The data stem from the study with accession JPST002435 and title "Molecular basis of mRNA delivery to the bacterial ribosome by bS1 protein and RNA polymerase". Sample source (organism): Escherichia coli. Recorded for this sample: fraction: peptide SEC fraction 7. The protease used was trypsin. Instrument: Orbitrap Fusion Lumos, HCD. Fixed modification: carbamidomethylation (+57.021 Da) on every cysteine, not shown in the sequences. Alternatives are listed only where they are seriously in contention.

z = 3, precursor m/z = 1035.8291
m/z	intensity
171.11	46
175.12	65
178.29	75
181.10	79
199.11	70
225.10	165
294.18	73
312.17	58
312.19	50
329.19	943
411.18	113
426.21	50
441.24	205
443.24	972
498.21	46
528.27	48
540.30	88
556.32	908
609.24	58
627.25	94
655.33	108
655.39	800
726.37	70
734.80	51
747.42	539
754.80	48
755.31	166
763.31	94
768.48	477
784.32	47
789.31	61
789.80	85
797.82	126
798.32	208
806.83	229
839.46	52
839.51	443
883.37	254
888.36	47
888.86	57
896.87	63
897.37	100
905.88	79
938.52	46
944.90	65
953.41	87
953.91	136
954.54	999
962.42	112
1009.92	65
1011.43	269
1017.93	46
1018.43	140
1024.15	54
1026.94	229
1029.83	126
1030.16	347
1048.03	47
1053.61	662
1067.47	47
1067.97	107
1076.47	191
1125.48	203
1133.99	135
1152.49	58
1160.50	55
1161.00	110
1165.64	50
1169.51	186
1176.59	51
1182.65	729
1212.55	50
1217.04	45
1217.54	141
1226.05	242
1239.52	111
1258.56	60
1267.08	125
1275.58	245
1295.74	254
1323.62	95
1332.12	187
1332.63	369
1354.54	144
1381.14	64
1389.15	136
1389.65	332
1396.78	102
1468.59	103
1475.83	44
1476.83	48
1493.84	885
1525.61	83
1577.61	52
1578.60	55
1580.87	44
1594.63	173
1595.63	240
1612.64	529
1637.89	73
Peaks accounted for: 175.12 -> y1 +R, 329.19 -> y3 +PG, 443.24 -> y4 +N, 556.32 -> y5 +L, 655.39 -> y6 +V, 768.48 -> y7 +L, 839.51 -> y8 +A, 954.54 -> y9 +D, 1053.61 -> y10 +V, 1182.65 -> y11 +E, 1295.74 -> y12 +L, 1396.78 -> y13 +T, 1493.84 -> y14 +P, 747.42 -> y14(2+), 1580.87 -> y15 +S, 1637.89 -> y16 +G, 1048.03 -> y20(2+), 225.10 -> b2 +SH, 411.18 -> b3 +W, 498.21 -> b4 +S, 627.25 -> b5 +E, 755.31 -> b6 +Q, 883.37 -> b7 +Q, 1011.43 -> b8 +Q, 1125.48 -> b9 +N, 1239.52 -> b10 +N, 1354.54 -> b11 +D, 1468.59 -> b12 +N, 734.80 -> b12(2+), 1525.61 -> b13 +G, 763.31 -> b13(2+), 1612.64 -> b14 +S, 806.83 -> b14(2+), 905.88 -> b16(2+) +PT, 962.42 -> b17(2+) +L, 1026.94 -> b18(2+) +E, 1076.47 -> b19(2+) +V, 1133.99 -> b20(2+) +D, 1169.51 -> b21(2+) +A, 1226.05 -> b22(2+) +L, 1275.58 -> b23(2+) +V, 1332.12 -> b24(2+) +L, 1389.15 -> b25(2+) +N, 312.17 -> y3-17, 426.21 -> y4-17, 1475.83 -> y14-18, 609.24 -> b5-18, 754.80 -> b13-17(2+), 1594.63 -> b14-18, 1595.63 -> b14-17, 797.82 -> b14-18(2+), 798.32 -> b14-17(2+), 896.87 -> b16-18(2+), 897.37 -> b16-17(2+), 953.41 -> b17-18(2+), 953.91 -> b17-17(2+), 1017.93 -> b18-18(2+), 1018.43 -> b18-17(2+), 1067.47 -> b19-18(2+), 1067.97 -> b19-17(2+), 1160.50 -> b21-18(2+), 1161.00 -> b21-17(2+), 1217.04 -> b22-18(2+), 1217.54 -> b22-17(2+), 1267.08 -> b23-17(2+), 1323.62 -> b24-17(2+), 1029.83 -> prec-18(3+), 1030.16 -> prec-17(3+), 171.11 -> int PT-28, 181.10 -> int PT-18, 199.11 -> int PT, 294.18 -> int PTL-18, 312.19 -> int PTL, 441.24 -> int PTLE, 540.30 -> int PTLEV, 655.33 -> int PTLEVD, 1332.63 -> b24(2+)+i, 1389.65 -> b25(2+)+i, 1476.83 -> y14-18+i
Possible peptides:
  SHWSEQQQNNDNGSPTLEVDALVLNPGR (0.99)
Mods: none
Chemical formula: C130H201N41O48
Bond coverage: 25 of 27
Order not fixed by the main ion series: S1-H2, P26-G27